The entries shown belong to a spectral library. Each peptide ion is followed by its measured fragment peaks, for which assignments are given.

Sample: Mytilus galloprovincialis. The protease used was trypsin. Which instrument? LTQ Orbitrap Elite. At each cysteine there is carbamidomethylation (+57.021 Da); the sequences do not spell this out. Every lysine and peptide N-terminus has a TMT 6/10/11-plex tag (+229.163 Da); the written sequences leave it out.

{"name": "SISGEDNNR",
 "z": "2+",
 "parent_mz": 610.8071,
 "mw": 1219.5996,
 "mz": [1063.49, 259.27, 255.26, 253.24, 403.20, 1065.49, 818.41, 230.17, 175.12, 1046.46, 791.33, 991.44, 317.20, 1062.48, 574.34, 703.38, 904.41, 517.32, 430.29, 675.39, 402.29, 932.46, 687.39, 518.23, 1045.46, 386.18, 289.21, 158.09, 272.14, 188.16, 758.43, 1028.45, 558.34, 1049.46, 1048.47, 704.29, 331.22, 289.16, 501.21, 255.11],
 "I": [999, 729, 572, 536, 363, 357, 318, 303, 249, 222, 191, 186, 179, 145, 135, 134, 130, 112, 111, 98, 93, 83, 82, 73, 70, 65, 60, 55, 52, 51, 50, 49, 49, 48, 45, 42, 40, 39, 34, 32],
 "assignment": ["", "", "", "", "y3", "", "b6", "intact tag", "y1", "", "y7", "", "b1", "", "b4", "b5", "y8", "b3", "b2", "a5", "a2", "b7", "", "y4", "", "y3-17", "a1", "y1-17", "y2-17", "", "", "", "", "", "", "y6", "", "y2", "y4-17", ""]}
Posterior probability: 0.99

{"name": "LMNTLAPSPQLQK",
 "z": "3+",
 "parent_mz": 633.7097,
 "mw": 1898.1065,
 "mz": [259.27, 873.51, 255.26, 689.38, 230.17, 802.46, 251.25, 617.42, 504.33, 376.27, 1572.89, 991.63, 1541.87, 1623.44, 226.12, 1585.09, 110.07, 1167.36, 1160.28, 1396.59, 214.49, 1005.29, 1088.86, 721.01, 661.38, 248.18, 971.30, 588.34, 879.76, 557.59, 817.59, 715.60, 839.67, 729.45, 910.65, 486.24, 599.81, 170.02, 657.05, 549.49],
 "I": [999, 948, 945, 935, 848, 774, 768, 657, 630, 500, 434, 397, 386, 384, 371, 370, 368, 363, 350, 350, 341, 316, 315, 314, 309, 309, 305, 299, 284, 277, 275, 262, 260, 258, 255, 246, 245, 236, 234, 231],
 "assignment": ["", "b6", "", "b4", "intact tag", "b5", "", "y3", "y2", "y1", "", "", "", "", "", "", "", "", "", "", "", "", "", "", "", "", "", "b3", "", "", "", "", "", "", "", "", "", "", "", ""]}
Posterior probability: 0.99